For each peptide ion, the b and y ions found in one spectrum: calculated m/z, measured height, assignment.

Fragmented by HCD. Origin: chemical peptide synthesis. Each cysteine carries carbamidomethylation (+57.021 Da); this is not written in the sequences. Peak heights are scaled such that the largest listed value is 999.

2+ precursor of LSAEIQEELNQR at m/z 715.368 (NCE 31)
175.119 (int. 70) y1+
201.123 (int. 110) b2+
272.160 (int. 60) b3+
303.178 (int. 70) y2+
401.203 (int. 390) b4+
417.220 (int. 180) y3+
458.728 (int. 30) y7++
514.287 (int. 50) b5+
515.270 (int. 40) y8++
530.305 (int. 200) y4+
642.346 (int. 30) b6+
659.347 (int. 310) y5+
771.388 (int. 40) b7+
788.390 (int. 599) y6+
900.431 (int. 40) b8+
916.448 (int. 999) y7+
1029.532 (int. 529) y8+
1158.575 (int. 190) y9+
1229.612 (int. 130) y10+
1316.644 (int. 90) y11+

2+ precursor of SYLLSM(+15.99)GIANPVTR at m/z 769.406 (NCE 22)
175.119 (int. 100) y1+
251.103 (int. 330) b2+
276.167 (int. 180) y2+
364.187 (int. 939) b3+
375.235 (int. 20) y3+
472.288 (int. 999) y4+
477.271 (int. 340) b4+
487.758 (int. 50) y9++
531.274 (int. 150) y10++
564.303 (int. 140) b5+
586.331 (int. 589) y5+
587.816 (int. 420) y11++
644.358 (int. 619) y12++
657.368 (int. 939) y6+
711.338 (int. 140) b6+
725.890 (int. 20) y13++
768.360 (int. 130) b7+
770.452 (int. 150) y7+
827.473 (int. 679) y8+
881.444 (int. 290) b8+
952.481 (int. 200) b9+
974.509 (int. 350) y9+
1061.541 (int. 989) y10+
1066.524 (int. 300) b10+
1174.625 (int. 260) y11+
1262.645 (int. 50) b12+
1287.709 (int. 40) y12+
1363.693 (int. 40) b13+

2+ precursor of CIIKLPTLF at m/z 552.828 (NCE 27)
166.086 (int. 959) y1+
274.122 (int. 529) b2+
279.170 (int. 410) y2+
363.223 (int. 40) b6++
387.206 (int. 120) b3+
413.746 (int. 360) b7++
470.288 (int. 180) b8++
477.271 (int. 380) y4+
515.301 (int. 80) b4+
590.355 (int. 120) y5+
628.385 (int. 370) b5+
718.450 (int. 260) y6+
725.438 (int. 30) b6+
826.486 (int. 859) b7+
831.534 (int. 999) y7+
939.570 (int. 689) b8+
944.618 (int. 30) y8+

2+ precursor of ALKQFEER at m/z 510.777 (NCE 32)
175.119 (int. 140) y1+
185.128 (int. 110) b2+
304.162 (int. 270) y2+
313.223 (int. 40) b3+
418.717 (int. 899) y6++
433.204 (int. 110) y3+
441.282 (int. 120) b4+
475.259 (int. 190) y7++
580.273 (int. 559) y4+
588.350 (int. 10) b5+
708.331 (int. 999) y5+
717.393 (int. 20) b6+
836.426 (int. 569) y6+
846.436 (int. 10) b7+
949.510 (int. 20) y7+

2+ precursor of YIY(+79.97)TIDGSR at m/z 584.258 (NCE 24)
175.119 (int. 20) y1+
277.155 (int. 260) b2+
319.172 (int. 160) y3+
434.199 (int. 110) y4+
502.726 (int. 240) y8++
520.184 (int. 140) b3+
547.283 (int. 80) y5+
621.232 (int. 60) b4+
648.331 (int. 210) y6+
734.316 (int. 10) b5+
849.343 (int. 40) b6+
891.361 (int. 999) y7+
1004.445 (int. 60) y8+